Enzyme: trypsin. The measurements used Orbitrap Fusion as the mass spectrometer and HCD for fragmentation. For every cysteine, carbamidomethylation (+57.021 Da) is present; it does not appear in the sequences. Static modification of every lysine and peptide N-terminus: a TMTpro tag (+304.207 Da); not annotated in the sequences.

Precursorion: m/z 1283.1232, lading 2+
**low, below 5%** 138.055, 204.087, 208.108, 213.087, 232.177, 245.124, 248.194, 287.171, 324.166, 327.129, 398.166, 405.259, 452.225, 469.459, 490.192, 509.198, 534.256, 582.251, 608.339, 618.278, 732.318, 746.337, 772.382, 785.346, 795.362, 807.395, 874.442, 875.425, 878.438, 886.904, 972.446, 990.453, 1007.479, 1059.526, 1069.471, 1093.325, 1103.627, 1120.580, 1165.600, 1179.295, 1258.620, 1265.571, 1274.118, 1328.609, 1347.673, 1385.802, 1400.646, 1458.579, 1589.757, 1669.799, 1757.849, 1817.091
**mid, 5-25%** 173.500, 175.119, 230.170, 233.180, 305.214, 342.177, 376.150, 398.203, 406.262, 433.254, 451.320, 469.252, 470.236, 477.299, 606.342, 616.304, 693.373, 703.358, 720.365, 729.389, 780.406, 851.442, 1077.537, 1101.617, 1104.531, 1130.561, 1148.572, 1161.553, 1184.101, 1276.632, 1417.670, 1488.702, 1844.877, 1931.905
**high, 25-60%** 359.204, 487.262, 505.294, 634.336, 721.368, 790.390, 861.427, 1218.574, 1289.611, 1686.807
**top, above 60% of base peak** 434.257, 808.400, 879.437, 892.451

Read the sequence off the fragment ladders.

Precursor m/z 1283.1232 at 2+ works out to 2564.232 Da neutral mass.

y series, C-terminal end first, starting from the mass of water plus a proton (19.018):
y1 175.119: +156.101 = R
y3 359.204: +184.085 = a mass that would fit P + S
y4 487.262: +128.058 = Q
y5 616.304: +129.042 = E
y6 729.389: +113.085 = L/I
y7 892.451: +163.062 = Y
y8 1007.479: +115.028 = D
y9 1104.531: +97.052 = P
y10 1161.553: +57.022 = G
y11 1218.574: +57.021 = G
y12 1289.611: +71.037 = A
y13 1417.670: +128.059 = Q
y14 1488.702: +71.032 = A
y15 1589.757: +101.055 = T
y16 1686.807: +97.050 = P
y17 1757.849: +71.042 = A
y18 1844.877: +87.028 = S
y19 1931.905: +87.028 = S
From the last y ion to the whole peptide (MH+): 633.33 = a gap that this step does not resolve

Stepping through the b ions from the N-terminus, beginning from a proton (1.007):
b1 434.257: +433.250 = E with the terminal +304.21
b2 505.294: +71.037 = A
b3 634.336: +129.042 = E
b4 721.368: +87.032 = S
b5 808.400: +87.032 = S
b6 879.437: +71.037 = A
b8 1077.537: +198.100 = a mass that would fit P + T
b9 1148.572: +71.035 = A
b10 1276.632: +128.060 = Q
b11 1347.673: +71.041 = A

Result: EAESSAPTAQAGGPDYLEQ[gap 184.085]R, incomplete where a mass is shown. L stands for leucine or isoleucine, which have the same mass.

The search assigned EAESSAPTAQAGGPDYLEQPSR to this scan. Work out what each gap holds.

Gap 184.085 -> PS (184.085)
The peptide's calculated mass is 2564.232 Da.

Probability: 99%
Peak assignments: 175.119: y1, 359.204: y3, 487.262: y4, 616.304: y5, 729.389: y6, 892.451: y7, 1007.479: y8, 1104.531: y9, 1161.553: y10, 1218.574: y11, 1289.611: y12, 1417.670: y13, 1488.702: y14, 1589.757: y15, 1686.807: y16, 1757.849: y17, 1844.877: y18, 1931.905: y19, 434.257: b1, 505.294: b2, 634.336: b3, 721.368: b4, 808.400: b5, 879.437: b6, 1077.537: b8, 1148.572: b9, 1276.632: b10, 1347.673: b11, 245.124: y2-NH3, 342.177: y3-NH3, 469.252: y4-H2O, 470.236: y4-NH3, 874.442: y7-H2O, 875.425: y7-NH3, 990.453: y8-NH3, 1400.646: y13-NH3, 703.358: b4-H2O, 790.390: b5-H2O, 861.427: b6-H2O, 1059.526: b8-H2O, 1130.561: b9-H2O, 1258.620: b10-H2O, 406.262: a1, 477.299: a2, 606.342: a3, 693.373: a4, 780.406: a5, 851.442: a6, 1120.580: a9, 1274.118: parent-H2O++, 213.087: internal-PD, 327.129: internal-GGPD, 376.150: internal-PDY, 398.203: internal-PTAQ, 534.256: internal-YLEQ, 618.278: internal-PDYLE, 746.337: internal-PDYLEQ, 305.214: whole tag